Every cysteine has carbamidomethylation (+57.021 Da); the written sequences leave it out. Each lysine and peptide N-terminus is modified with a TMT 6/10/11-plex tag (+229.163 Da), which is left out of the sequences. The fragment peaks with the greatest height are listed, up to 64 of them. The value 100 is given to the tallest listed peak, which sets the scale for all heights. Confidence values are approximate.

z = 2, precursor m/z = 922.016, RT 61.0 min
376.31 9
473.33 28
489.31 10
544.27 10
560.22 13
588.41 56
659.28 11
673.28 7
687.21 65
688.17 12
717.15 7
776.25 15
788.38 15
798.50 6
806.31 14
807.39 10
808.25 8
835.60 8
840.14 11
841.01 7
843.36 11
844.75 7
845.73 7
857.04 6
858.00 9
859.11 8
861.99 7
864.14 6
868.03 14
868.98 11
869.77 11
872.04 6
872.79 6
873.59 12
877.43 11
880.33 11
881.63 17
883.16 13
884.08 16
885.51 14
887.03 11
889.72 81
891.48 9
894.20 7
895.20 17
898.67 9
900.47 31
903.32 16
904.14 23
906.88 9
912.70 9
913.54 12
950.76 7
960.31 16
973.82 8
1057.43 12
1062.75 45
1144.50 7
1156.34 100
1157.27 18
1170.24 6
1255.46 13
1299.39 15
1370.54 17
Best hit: DSGVVPVGTEEAPK, confident
Modified residues: only the fixed ones | Monoisotopic mass: 1842.0140 Da | Backbone bonds with an ion: 9 of 13 | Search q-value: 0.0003 | Source protein: Complex I assembly factor TMEM126B, mitochondrial (TMEM126B, Q8IUX1) | Location: 14-27 | Organism: Homo sapiens | Measured neutral mass: 1842.017 Da | Residues whose order the peaks leave open: D1-G3, P6-V7, T9-E10
Annotated peaks: y9 1156.34 | b5 687.21 | b4 588.41 | y2 473.33 | y9 isotope 1157.27 | b12 1370.54 | y7 960.31 | y6 903.32 | b11 1299.39 | y10 1255.46 | a4 560.22 | b7 883.16 | b5 isotope 688.17 | a5 659.28 | y3 544.27 | b3 489.31 | precursor-18^2+ 912.70 | y1 376.31 | y4 673.28 | b10 1170.24

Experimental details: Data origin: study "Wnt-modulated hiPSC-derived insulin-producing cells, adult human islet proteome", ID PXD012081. Species of origin: Homo sapiens. Recorded for this sample: run type: fraction series; material: hiPSC-derived pancreatic endocrine cells and adult pancreatic islets (mixed in TMT pool); extract: basic pH reversed-phase peptide fraction. Proteolysis was carried out with trypsin. Note that the data were acquired on Orbitrap Fusion with CID fragmentation. MS2 resolution: low (0.5 m/z tolerance).